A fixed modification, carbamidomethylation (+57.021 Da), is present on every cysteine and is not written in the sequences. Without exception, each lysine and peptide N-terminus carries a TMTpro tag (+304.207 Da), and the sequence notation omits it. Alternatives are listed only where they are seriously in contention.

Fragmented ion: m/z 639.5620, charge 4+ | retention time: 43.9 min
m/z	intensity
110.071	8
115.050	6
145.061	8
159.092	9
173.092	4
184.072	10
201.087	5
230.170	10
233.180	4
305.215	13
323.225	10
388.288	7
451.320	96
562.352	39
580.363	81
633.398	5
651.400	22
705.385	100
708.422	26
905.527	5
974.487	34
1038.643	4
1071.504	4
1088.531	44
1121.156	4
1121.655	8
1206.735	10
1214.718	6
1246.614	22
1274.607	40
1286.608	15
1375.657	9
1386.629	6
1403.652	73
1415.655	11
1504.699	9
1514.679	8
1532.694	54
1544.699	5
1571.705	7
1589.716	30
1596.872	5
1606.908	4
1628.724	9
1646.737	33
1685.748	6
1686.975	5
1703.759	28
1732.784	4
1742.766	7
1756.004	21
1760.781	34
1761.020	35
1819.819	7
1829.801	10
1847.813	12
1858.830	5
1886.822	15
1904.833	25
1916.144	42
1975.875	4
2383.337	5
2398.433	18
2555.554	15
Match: REDPGDNWEEGGGGSGAEK
Assignment confidence: firm
Molecular formula: C94[13C]14H165N27[15N]4O40; Calculated mass: 2554.2181 Da; Share of listed intensity explained: 77%; Bond coverage: 14 of 18; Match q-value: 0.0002; From protein: Protein CDV3 homolog (Cdv3, Q5XIM5); Position in protein: 141-159; Stretches of unproven order: R1-D3, P4-D6
Fragment assignments:
| m/z | ion |
|---|---|
| 705.385 | b3 |
| 451.320 | y1 |
| 580.363 | y2 |
| 1403.652 | b9 |
| 1532.694 | b10 |
| 1088.531 | b7 |
| 1274.607 | b8 |
| 562.352 | y2-H2O |
| 974.487 | b6 |
| 1760.781 | b14 |
| 1646.737 | b12 |
| 1589.716 | b11 |
| 1703.759 | b13 |
| 708.422 | y4 |
| 1904.833 | b16 |
| 651.400 | y3 |
| 1246.614 | a8 |
| 1886.822 | b16-H2O |
| 305.215 | whole tag |
| 1847.813 | b15 |
| 1829.801 | b15-H2O |
| 1628.724 | b12-H2O |
| 159.092 | imm W |
| 1375.657 | a9 |
| 1504.699 | a10 |
| 1514.679 | b10-H2O |
| 145.061 | int GS |
| 1742.766 | b14-H2O |
| 1571.705 | b11-H2O |
| 1819.819 | a15 |
| 115.050 | int GG |
| 1386.629 | b9-NH3 |
| 1685.748 | b13-H2O |
| 201.087 | int AE |
| 1732.784 | a14 |
| 173.092 | int AE-CO |
| 1071.504 | b7-NH3 |
| 1975.875 | b17 |

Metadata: Taxonomy: Rattus norvegicus. Recorded for this sample: material: hippocampus; time: young adult (8 weeks old at start); tmt mix: ethanol gavage and water gavage rats; fraction: 5. The enzyme used for digestion was trypsin. Acquisition instrument: Q Exactive HF.